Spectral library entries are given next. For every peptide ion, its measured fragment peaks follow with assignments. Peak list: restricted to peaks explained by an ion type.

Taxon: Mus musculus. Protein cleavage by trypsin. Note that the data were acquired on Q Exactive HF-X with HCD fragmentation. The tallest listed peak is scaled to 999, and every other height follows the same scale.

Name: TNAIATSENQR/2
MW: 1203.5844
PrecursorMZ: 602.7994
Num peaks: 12
84.044 62 imm. E-H2O
86.097 196 imm. L/I
87.055 49 imm. N
175.119 637 y1
216.098 999 b2
287.135 890 b3
633.297 173 y5
734.338 410 y6
788.353 50 y7-NH3
805.379 916 y7
918.464 265 y8
989.498 189 y9
Reliability: confident

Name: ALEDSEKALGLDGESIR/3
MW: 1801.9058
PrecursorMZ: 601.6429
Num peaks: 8
157.134 999 a2
175.119 782 y1
375.238 155 y3
561.300 469 y5
809.898 293 y15++
846.429 576 y8
959.515 297 y9
1030.552 254 y10
Reliability: confident